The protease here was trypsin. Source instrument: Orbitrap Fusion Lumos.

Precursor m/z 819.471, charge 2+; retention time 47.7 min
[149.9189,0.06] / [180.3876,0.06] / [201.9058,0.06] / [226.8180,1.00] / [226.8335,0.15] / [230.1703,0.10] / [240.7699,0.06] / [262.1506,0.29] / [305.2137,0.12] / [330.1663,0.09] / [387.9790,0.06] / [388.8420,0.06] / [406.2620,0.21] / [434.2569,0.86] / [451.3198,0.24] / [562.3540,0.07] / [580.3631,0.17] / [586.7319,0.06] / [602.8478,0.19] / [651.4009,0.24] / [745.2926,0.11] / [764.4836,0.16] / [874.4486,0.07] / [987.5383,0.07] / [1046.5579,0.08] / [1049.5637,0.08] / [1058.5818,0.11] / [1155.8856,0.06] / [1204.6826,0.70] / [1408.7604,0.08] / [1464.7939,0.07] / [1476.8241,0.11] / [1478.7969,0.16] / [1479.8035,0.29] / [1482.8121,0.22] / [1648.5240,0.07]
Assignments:
m/z 451.3198: y1
m/z 580.3631: y2
m/z 651.4009: y3
m/z 764.4836: y4
m/z 1204.6826: y9
m/z 602.8478: y9^2+
m/z 434.2569: b1
m/z 874.4486: b6
m/z 987.5383: b7
m/z 1058.5818: b8
m/z 562.3540: y2-H2O
m/z 406.2620: a1
m/z 305.2137: tag ion
Top candidate: (tmtpro)-EPGGTQLAEK(tmtpro) 98%
Modifications: a TMTpro tag on the N-terminus and a TMTpro tag on K10
Bond coverage: 5 of 9
Neutral mass: 1636.927 Da
Residues the ladder does not order: P2-Q6